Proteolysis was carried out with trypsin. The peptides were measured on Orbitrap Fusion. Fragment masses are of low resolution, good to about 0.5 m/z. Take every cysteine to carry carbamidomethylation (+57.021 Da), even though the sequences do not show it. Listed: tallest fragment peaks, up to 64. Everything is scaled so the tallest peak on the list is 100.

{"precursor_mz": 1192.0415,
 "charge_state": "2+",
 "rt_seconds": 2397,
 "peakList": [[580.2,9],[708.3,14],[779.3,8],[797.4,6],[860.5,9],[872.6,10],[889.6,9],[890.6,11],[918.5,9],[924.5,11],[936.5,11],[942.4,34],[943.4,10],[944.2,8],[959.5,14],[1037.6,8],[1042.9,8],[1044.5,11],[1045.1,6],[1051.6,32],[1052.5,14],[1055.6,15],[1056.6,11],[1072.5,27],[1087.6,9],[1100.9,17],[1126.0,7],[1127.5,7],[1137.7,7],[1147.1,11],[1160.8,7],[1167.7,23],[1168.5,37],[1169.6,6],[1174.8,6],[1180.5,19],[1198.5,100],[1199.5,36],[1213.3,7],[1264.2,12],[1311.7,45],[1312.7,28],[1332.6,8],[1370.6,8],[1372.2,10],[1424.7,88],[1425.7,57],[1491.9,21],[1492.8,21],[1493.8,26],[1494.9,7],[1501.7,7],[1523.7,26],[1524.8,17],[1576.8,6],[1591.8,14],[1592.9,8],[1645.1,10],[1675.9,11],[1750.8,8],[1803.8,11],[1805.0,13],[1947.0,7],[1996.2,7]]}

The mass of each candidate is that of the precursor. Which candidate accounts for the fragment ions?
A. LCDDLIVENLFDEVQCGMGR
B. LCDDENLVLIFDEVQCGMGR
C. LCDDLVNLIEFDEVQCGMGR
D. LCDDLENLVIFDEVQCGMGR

B.

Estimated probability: 99%
Explained peaks: 580.2 [y5], 708.3 [y6], 860.5 [b7], 918.5 [y8-H2O], 936.5 [y8], 942.4 [b8-NH3], 943.4 [b8-NH3 M+1], 959.5 [b8], 1044.5 [a9], 1051.6 [y9], 1052.5 [y9 M+1], 1055.6 [b9-NH3 or y18(2+)], 1072.5 [b9], 1167.7 [b10-H2O], 1168.5 [b10-NH3], 1169.6 [b10-NH3 M+1], 1180.5 [y10-H2O], 1198.5 [y10], 1199.5 [y10 M+1], 1311.7 [y11], 1312.7 [y11 M+1], 1332.6 [b11], 1424.7 [y12], 1425.7 [y12 M+1], 1523.7 [y13], 1524.8 [y13 M+1], 1576.8 [b13], 1675.9 [b14], 1750.8 [y15], 1803.8 [b15], 1805.0 [b15 M+1], 1947.0 [b16-NH3]